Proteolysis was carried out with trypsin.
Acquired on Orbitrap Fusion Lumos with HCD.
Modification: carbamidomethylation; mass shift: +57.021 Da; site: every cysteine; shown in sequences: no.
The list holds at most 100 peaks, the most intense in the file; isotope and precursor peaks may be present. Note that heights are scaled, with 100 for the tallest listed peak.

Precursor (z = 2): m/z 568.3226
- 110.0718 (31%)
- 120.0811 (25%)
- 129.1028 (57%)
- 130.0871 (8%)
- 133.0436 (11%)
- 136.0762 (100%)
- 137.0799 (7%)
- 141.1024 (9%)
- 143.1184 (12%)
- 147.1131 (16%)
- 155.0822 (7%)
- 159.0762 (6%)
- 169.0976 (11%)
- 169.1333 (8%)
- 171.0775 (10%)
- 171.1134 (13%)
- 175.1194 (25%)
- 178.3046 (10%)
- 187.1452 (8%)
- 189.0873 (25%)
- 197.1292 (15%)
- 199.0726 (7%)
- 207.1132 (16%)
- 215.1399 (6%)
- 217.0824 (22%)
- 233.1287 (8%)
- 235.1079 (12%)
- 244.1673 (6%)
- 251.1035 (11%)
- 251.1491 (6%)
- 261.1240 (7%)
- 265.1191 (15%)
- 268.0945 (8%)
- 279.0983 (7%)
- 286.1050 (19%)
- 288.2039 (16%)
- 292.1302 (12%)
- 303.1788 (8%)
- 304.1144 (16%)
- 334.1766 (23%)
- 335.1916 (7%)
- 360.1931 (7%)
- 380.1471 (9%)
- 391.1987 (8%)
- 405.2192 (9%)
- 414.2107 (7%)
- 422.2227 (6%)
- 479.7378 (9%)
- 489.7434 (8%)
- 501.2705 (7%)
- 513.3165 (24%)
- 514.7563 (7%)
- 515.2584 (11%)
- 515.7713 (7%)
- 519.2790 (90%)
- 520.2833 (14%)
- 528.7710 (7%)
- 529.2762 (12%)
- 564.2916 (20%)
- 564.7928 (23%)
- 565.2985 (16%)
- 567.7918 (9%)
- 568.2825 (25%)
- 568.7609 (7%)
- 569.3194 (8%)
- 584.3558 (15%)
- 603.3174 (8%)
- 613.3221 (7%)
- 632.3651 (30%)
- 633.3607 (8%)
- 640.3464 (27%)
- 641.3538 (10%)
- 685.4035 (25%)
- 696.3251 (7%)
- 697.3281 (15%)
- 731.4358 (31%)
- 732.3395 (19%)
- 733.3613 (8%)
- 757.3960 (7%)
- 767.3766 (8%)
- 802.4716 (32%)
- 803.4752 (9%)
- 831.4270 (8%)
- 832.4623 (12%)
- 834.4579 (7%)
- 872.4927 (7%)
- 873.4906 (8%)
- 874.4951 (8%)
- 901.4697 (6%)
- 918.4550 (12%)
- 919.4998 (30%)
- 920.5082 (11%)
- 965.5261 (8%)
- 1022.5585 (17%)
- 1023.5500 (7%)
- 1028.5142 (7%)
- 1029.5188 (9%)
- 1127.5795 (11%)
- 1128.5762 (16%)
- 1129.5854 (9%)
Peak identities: 147.11 -> y1 +K; 335.19 -> y3 +ST; 422.22 -> y4 +S; 519.28 -> y5 +P; 632.37 -> y6 +I; 731.44 -> y7 +V; 802.47 -> y8 +A; 965.53 -> y9 +Y; 1022.56 -> y10 +G; 171.11 -> b2 +LG; 334.18 -> b3 +Y; 405.22 -> b4 +A; 129.10 -> y1-H2O; 130.09 -> y1-NH3; 501.27 -> y5-H2O; 143.12 -> a2; 292.13 -> int(GYA); 391.20 -> int(GYAV); 136.08 -> immonium Y; 137.08 -> immonium Y 13C; 520.28 -> y5 13C; 803.48 -> y8 13C
Ranked matches:
1. LGYAVIPSSTK (firm)
Molecular formula: C52H86N12O16 | Cleavages seen: 9 of 10 | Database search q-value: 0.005 | Measured neutral mass: 1134.631 Da | Specificity: one end was not made by the enzyme | Residues whose order the peaks leave open: S9-T10